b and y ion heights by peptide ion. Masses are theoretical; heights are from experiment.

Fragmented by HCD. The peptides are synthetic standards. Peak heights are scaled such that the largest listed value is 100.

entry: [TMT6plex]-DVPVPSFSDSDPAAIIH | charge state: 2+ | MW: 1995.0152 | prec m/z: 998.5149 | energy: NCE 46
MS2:
156.077; 97 = y1
269.161; 20 = y2
345.197; 100 = b1
382.245; 2 = y3
444.266; 60 = b2
541.318; 40 = b3
621.372; 2 = y6
640.387; 61 = b4
824.472; 6 = b6
971.540; 2 = b7
1173.599; 1 = b9
1375.658; 5 = b11

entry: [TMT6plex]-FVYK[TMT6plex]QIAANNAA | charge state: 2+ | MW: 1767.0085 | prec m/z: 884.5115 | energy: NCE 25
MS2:
377.239; 6 = b1
389.178; 2 = y4
460.215; 2 = y5
476.307; 7 = b2
531.252; 2 = y6
619.389; 16 = b6²⁺
639.370; 4 = b3
644.336; 2 = y7
654.908; 26 = b7²⁺
690.426; 21 = b8²⁺
747.448; 24 = b9²⁺
804.469; 55 = b10²⁺
839.988; 100 = b11²⁺
996.628; 3 = b4
1124.687; 4 = b5
1129.653; 4 = y9
1237.771; 6 = b6
1292.716; 5 = y10
1308.808; 5 = b7
1379.845; 4 = b8

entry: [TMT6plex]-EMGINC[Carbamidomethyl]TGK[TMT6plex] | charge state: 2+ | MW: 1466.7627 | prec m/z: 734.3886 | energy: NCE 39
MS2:
359.213; 100 = b1
376.276; 27 = y1
433.297; 43 = y2
490.253; 33 = b2
534.345; 38 = y3
547.275; 73 = b3
660.359; 37 = b4
694.376; 35 = y4
774.402; 24 = b5
808.418; 58 = y5
934.432; 14 = b6
978.524; 34 = y7
1092.502; 9 = b8
1109.564; 33 = y8

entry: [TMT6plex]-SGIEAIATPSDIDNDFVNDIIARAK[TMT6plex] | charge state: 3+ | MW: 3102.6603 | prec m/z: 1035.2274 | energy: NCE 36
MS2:
317.202; 14 = b1
337.729; 3 = y4²⁺
374.224; 17 = b2
376.276; 20 = y1
394.271; 3 = y5²⁺
447.313; 14 = y2
450.813; 54 = y6²⁺
487.308; 29 = b3
508.327; 6 = y7²⁺
565.348; 6 = y8²⁺
603.414; 6 = y3
614.882; 6 = y9²⁺
616.350; 63 = b4
674.451; 11 = y4
687.387; 100 = b5
688.417; 80 = y10²⁺
745.930; 9 = y11²⁺
787.535; 11 = y5
800.472; 77 = b6
802.952; 49 = y12²⁺
860.465; 6 = y13²⁺
871.509; 74 = b7
900.619; 23 = y6
917.007; 31 = y14²⁺
972.556; 74 = b8
1015.646; 9 = y7
1018.036; 3 = y16²⁺
1066.563; 51 = y17²⁺
1117.087; 14 = y18²⁺
1129.689; 31 = y8
1152.605; 17 = y19²⁺
1209.147; 6 = y20²⁺
1228.757; 17 = y9
1244.666; 6 = y21²⁺
1271.668; 17 = b11
1309.187; 3 = y22²⁺
1375.826; 14 = y10
1384.752; 3 = b12
1490.853; 6 = y11
1499.779; 9 = b13
1604.896; 9 = y12
1719.923; 6 = y13
1728.849; 6 = b15

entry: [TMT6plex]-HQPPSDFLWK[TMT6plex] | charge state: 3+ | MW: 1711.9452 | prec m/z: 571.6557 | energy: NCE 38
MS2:
248.147; 18 = b2²⁺
281.681; 1 = y2²⁺
296.674; 11 = b3²⁺
367.229; 41 = b1
376.276; 61 = y1
388.716; 3 = b5²⁺
446.230; 49 = b6²⁺
495.288; 99 = b2
519.764; 4 = b7²⁺
562.355; 100 = y2
592.340; 2 = b3
609.840; 7 = y8²⁺
675.439; 22 = y3
822.508; 6 = y4
891.452; 20 = b6
937.534; 2 = y5
1024.567; 3 = y6
1038.521; 6 = b7
1121.619; 3 = y7
1151.605; 1 = b8

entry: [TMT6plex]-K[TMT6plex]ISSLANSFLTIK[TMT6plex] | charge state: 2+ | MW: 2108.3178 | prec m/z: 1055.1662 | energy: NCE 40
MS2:
376.276; 100 = y1
489.360; 35 = y2
529.852; 11 = b6²⁺
586.874; 27 = b7²⁺
587.428; 76 = b1
590.407; 37 = y3
630.390; 36 = b8²⁺
700.512; 20 = b2
703.492; 17 = y4
703.924; 8 = b9²⁺
760.466; 8 = b10²⁺
787.544; 21 = b3
810.990; 4 = b11²⁺
850.560; 9 = y5
874.576; 26 = b4
937.592; 9 = y6
987.660; 28 = b5
1051.635; 10 = y7
1058.697; 21 = b6
1122.672; 8 = y8
1172.740; 24 = b7
1259.772; 20 = b8
1406.841; 11 = b9
1409.820; 4 = y11
1519.925; 11 = b10
1522.904; 3 = y12
1620.973; 7 = b11

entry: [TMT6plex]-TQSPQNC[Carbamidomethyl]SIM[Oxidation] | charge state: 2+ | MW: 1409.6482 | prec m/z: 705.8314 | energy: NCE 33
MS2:
166.053; 54 = y1
279.137; 22 = y2
366.169; 6 = y3
526.200; 5 = y4
546.308; 100 = b3
771.420; 27 = b5
865.354; 7 = y7
885.463; 18 = b6
1045.493; 8 = b7
1132.525; 11 = b8
1245.609; 5 = b9

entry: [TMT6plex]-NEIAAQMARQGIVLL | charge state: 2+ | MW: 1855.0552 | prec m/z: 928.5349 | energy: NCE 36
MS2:
132.102; 2 = y1
245.186; 8 = y2
344.213; 38 = b1
344.254; 8 = y3
473.256; 100 = b2
586.340; 51 = b3
607.829; 20 = b9²⁺
657.377; 45 = b4
671.859; 5 = b10²⁺
700.369; 33 = b11²⁺
728.414; 22 = b5
756.911; 62 = b12²⁺
798.520; 5 = y7
806.446; 66 = b13²⁺
856.473; 39 = b6
862.988; 36 = b14²⁺
869.557; 11 = y8
987.513; 14 = b7
1000.597; 11 = y9
1058.550; 12 = b8
1128.656; 13 = y10
1199.693; 22 = y11
1214.651; 5 = b9
1270.730; 43 = y12
1383.814; 25 = y13
1512.857; 14 = y14

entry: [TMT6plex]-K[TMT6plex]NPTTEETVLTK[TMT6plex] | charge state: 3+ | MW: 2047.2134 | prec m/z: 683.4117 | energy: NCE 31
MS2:
294.218; 3 = b1²⁺
351.239; 13 = b2²⁺
376.276; 45 = y1
450.289; 23 = b4²⁺
477.323; 60 = y2
500.813; 16 = b5²⁺
565.335; 36 = b6²⁺
587.428; 5 = b1
590.407; 75 = y3
629.856; 82 = b7²⁺
680.380; 100 = b8²⁺
689.476; 31 = y4
701.471; 7 = b2
729.914; 57 = b9²⁺
731.404; 5 = y11²⁺
786.456; 38 = b10²⁺
790.524; 24 = y5
836.980; 13 = b11²⁺
919.566; 15 = y6
1048.609; 11 = y7
1149.656; 15 = y8
1347.757; 6 = y10

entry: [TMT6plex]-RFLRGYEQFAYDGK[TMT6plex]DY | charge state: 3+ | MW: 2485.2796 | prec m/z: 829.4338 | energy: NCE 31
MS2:
182.081; 1 = y1
386.271; 10 = b1
401.766; 10 = b4²⁺
430.277; 3 = b5²⁺
495.243; 1 = y6²⁺
511.809; 3 = b6²⁺
576.330; 36 = b7²⁺
640.359; 9 = b8²⁺
646.424; 1 = b3
654.366; 3 = y3
711.387; 72 = y4
713.893; 10 = b9²⁺
749.412; 11 = b10²⁺
826.414; 22 = y5
830.943; 7 = b11²⁺
888.457; 100 = b12²⁺
916.968; 1 = b13²⁺
989.478; 13 = y6
1051.015; 8 = y15²⁺
1060.515; 9 = y7
1151.652; 1 = b7
1207.583; 5 = y8
1335.642; 2 = y9

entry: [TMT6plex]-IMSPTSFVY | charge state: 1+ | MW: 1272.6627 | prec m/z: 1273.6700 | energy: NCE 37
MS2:
182.081; 1 = y1
281.150; 3 = y2
343.254; 100 = b1
474.295; 100 = b2
561.327; 83 = b3
658.380; 2 = b4
713.350; 1 = y6
759.427; 23 = b5
846.459; 36 = b6
993.528; 16 = b7
1092.596; 6 = b8

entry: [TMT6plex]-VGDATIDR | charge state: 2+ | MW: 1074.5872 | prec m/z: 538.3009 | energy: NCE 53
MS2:
175.119; 100 = y1
290.146; 7 = y2
329.239; 15 = b1
386.260; 14 = b2
403.230; 3 = y3
501.287; 59 = b3
504.278; 3 = y4
572.324; 22 = b4
575.315; 31 = y5
673.372; 5 = b5
690.342; 2 = y6
747.363; 1 = y7